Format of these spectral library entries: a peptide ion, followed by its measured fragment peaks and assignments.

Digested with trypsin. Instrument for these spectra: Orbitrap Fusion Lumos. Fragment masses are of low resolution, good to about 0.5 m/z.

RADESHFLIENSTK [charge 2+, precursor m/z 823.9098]
110.01 20 imm. H
120.27 14 imm. F
127.50 4
129.08 28 a1 or y1-18
130.14 3
136.02 5
139.21 4
139.98 2
143.02 2
147.13 30 y1
152.26 4
157.06 5
164.98 5
166.99 6
171.06 6
183.02 8
185.18 3
188.84 5
196.17 7
197.07 7
198.93 6
212.21 3
215.21 3
220.06 4
223.09 8
226.19 11
227.14 4
231.25 3 y2-17
240.95 3
244.33 44
245.18 14
248.27 19 y2
251.14 9
269.07 6
278.21 5
284.25 5
327.74 8
334.74 33
337.28 6
343.11 34 b3
348.73 23
357.21 7
362.41 6
374.08 10
415.05 6
422.34 100 b7^2
426.38 16
431.97 16
444.24 15 a4
449.28 34 y4
472.33 13 b4
477.03 9
478.62 87 b8^2
527.15 7
535.20 42 b9^2
541.28 17 b5-18
544.74 13 y9^2
559.23 11 b5
560.27 24 y5-18
578.06 25 y5
597.23 7
599.89 16 b10^2
602.33 13
639.49 23
656.78 10 b11^2
668.21 18 a6
682.72 14
689.39 13
696.16 40 b6
709.34 11
713.31 10
718.92 12
728.55 15
741.92 9
770.73 6
775.29 7
794.30 13
815.31 74 precursor-18^2
826.15 6
843.37 46 b7
850.23 8
869.21 8
885.35 7
905.39 10
918.46 11
928.40 10
934.47 4 y8-17
951.22 6
956.57 34 b8
984.79 5
1024.61 3
1153.78 3
1175.52 7 y10
1198.34 4
1269.16 4
1334.60 3
Match confidence: 0.99

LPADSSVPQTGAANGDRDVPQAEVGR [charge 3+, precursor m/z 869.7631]
116.13 5
126.08 7
141.18 13
142.20 4
157.16 8
158.29 6
169.05 26
175.24 21 y1
183.17 30 a2
184.06 3
185.05 5
186.21 6
187.03 6
198.14 6
201.03 6
202.95 4
209.99 5
211.10 26 b2
212.12 10
213.09 5
215.07 4 y2-17
216.23 6
221.20 7
226.14 20
227.11 10
229.97 5
232.23 9 y2
235.12 2
237.26 4
238.93 2
240.27 3
246.11 8
282.23 8 b3
284.17 100
285.19 20
325.18 20
331.19 44 y3
336.19 11
343.12 16
353.14 19
370.03 11
371.07 55
372.12 11
422.09 14
425.14 11
438.43 11
440.14 27
441.18 19
457.96 15
460.19 12 y4
519.55 10
529.12 18
539.21 20
540.16 10
553.35 14
554.30 17
557.11 19
563.95 24 y10^2
599.33 8
624.38 7
625.38 11
642.32 21 y6-17 or a7
646.82 17
650.09 13 y12^2
652.44 24
679.22 8
682.23 10
698.59 6
736.04 9
742.48 18 y14^2
756.37 30 y7
757.20 12 y7 isotope
778.17 13 y15^2
779.27 7
790.50 14
795.28 7
796.00 12
855.45 41 y8
856.43 9 y8 isotope
857.46 39
859.45 9
889.80 9
892.33 13
912.75 10
921.26 27 y18^2
947.40 11
948.30 10
953.10 10
961.28 7
969.68 46 y19^2
970.36 17 y9
1126.56 3 y10
1149.31 2
1181.69 3
1500.30 3
1607.52 4
1608.83 3
1652.84 3
1670.69 3
1782.80 3
Match confidence: 0.99

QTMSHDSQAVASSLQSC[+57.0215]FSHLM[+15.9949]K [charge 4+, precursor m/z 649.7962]
101.11 19 a1
104.02 8 imm. M
110.15 10 imm. H
120.08 81 imm. F
129.10 29 y1-18
130.09 28
131.11 17
133.03 7
143.12 17
145.08 7
147.04 39 y1
157.13 93
159.10 41
171.07 18
173.15 32
174.04 8
175.08 7
180.21 7
182.97 6
184.14 6
185.12 61
187.21 6
197.06 13
198.12 12
199.13 19
200.07 11
202.07 8 a2
207.15 12
210.10 18
212.16 18
213.17 11
216.14 16
217.08 5
228.23 27
230.13 17 b2
233.36 12
235.05 17
242.21 18
245.18 9
246.11 17
247.06 7
261.06 31
270.15 39
284.31 14
294.20 34 y2
332.37 22
341.31 31
343.21 19
353.29 19
359.16 19
385.13 29
394.24 18 b7^2
407.25 21 y3
426.31 41
431.21 28
440.44 43
449.31 49
484.94 100
487.10 25
493.90 26 b9^2
513.14 29
525.55 27
544.24 22 y4
567.33 31
568.31 44
569.33 24
570.11 24
577.38 23 y9^2
604.25 25
626.11 20
631.21 35 y5
633.70 22
645.19 59 precursor-18^4
680.28 65
683.25 41
719.24 40
720.52 39
724.81 24
752.24 24
756.36 64 y13^2
757.35 34
770.28 31
793.32 27
805.79 26 y14^2
820.48 36
821.25 30
858.19 18
868.42 15
869.53 15
874.43 14
880.39 75
898.31 44
938.50 26 y7
939.46 14 y7 isotope
941.40 10
942.33 11
961.33 25
967.41 29
969.42 17 b9-17
1025.28 6 y8
Match confidence: 0.99

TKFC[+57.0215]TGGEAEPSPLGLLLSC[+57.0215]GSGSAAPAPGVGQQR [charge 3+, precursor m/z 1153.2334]
112.11 3
115.21 4
126.75 4
129.15 18
140.85 6
157.04 8 y1-18
165.29 3
167.10 8
169.11 5
175.06 11 y1
179.06 4
183.11 12
187.20 3
203.96 3
211.27 11
212.37 5
213.18 8 b2-17
226.38 14
227.09 8
229.12 6
230.05 4
235.01 5
235.94 5
237.16 5
245.05 7
254.14 13
264.03 7
268.16 22
285.30 11
303.48 19
338.94 10
345.13 26
353.12 35
354.78 10
360.21 13 b3-17
377.10 14 b3 or b7^2
381.27 16
400.24 11
430.89 14
450.32 9
452.20 10
456.54 14
466.31 15
468.22 14
488.24 31 y4
489.14 9 y4 isotope
505.19 12
519.20 10 b4-18
541.14 8 b10^2
544.15 12
563.13 9
564.28 10
565.37 16
566.21 9
610.26 17 a5
629.34 11
632.60 10
634.46 9
644.44 11 y6
660.24 13
678.25 24 b6-17
695.45 18
701.55 17
724.20 25
737.20 17
741.36 85 y7
742.31 50 y7 isotope
745.12 21
765.37 15
766.40 19
808.78 14
812.46 19 y8
851.30 12
855.20 10
870.43 10
881.28 12 b8
882.34 8 b8 isotope
893.06 11
909.44 100 y9
910.51 38 y9 isotope
932.42 6
950.28 11
962.49 5 y10-18
979.30 5
980.46 16 y10
991.43 4
1008.21 4
1058.48 4
1118.12 7
1136.65 5
1325.63 3
1401.82 11 y30-18^2
1475.60 4 b14
1586.87 12
1596.99 7
1644.68 5
1645.80 3 b16
1654.98 6
1700.46 3
1812.76 5 y19
Match confidence: 0.99

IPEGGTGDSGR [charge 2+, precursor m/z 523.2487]
129.10 4
130.00 1
141.16 3
147.14 1
158.23 1
159.15 1
169.17 2
175.18 4 y1
183.13 12 a2
199.15 19
211.20 5 b2
216.08 2
222.05 1
227.14 29
229.10 1
232.26 1
255.12 1
272.18 1
276.22 1
284.13 4
312.03 2
319.15 22 y3
327.19 2
340.16 5 b3
341.29 2
363.09 2
377.14 2
397.15 2
400.21 2
423.27 4
434.17 6 y4
457.61 8
466.74 100 y10^2
467.55 4
473.35 3
491.23 11 y5
514.31 6 precursor-18^2
556.27 1
584.55 1
589.28 1
592.11 5 y6
614.25 4
649.23 8 y7
688.35 3 y8-18
689.28 1
699.33 1
705.54 2
706.25 73 y8
707.33 2 y8 isotope
727.37 3 b8
817.29 8 y9-18
835.33 54 y9
836.15 1 y9 isotope
845.37 2
877.42 7
932.39 12 y10
948.48 2
Match confidence: 0.99